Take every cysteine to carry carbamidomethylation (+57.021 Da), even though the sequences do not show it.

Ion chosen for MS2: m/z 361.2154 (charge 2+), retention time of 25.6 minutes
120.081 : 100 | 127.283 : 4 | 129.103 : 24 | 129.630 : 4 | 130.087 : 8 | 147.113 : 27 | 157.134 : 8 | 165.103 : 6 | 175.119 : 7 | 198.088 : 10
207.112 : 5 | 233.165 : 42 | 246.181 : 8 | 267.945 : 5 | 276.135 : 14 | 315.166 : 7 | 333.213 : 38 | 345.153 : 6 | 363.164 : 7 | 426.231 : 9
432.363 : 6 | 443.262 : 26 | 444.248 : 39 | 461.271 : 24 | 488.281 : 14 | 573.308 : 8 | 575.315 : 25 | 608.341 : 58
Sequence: LFQSVK, more likely than not, 80%; or IFQSVK, less likely, 20%
Leucine and isoleucine cannot be told apart here.
Measured neutral mass: 720.416 Da
Peak labels (top candidate): [(120.081, "immonium F"), (129.103, "y1-H2O"), (130.087, "y1-NH3"), (147.113, "y1"), (233.165, "a2"), (246.181, "y2"), (276.135, "internal FQ"), (315.166, "internal QSV"), (333.213, "y3"), (345.153, "internal FQS-H2O"), (363.164, "internal FQS"), (443.262, "y4-H2O"), (444.248, "y4-NH3"), (461.271, "y4"), (575.315, "b5"), (608.341, "y5")]

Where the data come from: Organism of origin: Homo sapiens. Spectra were acquired by HCD fragmentation.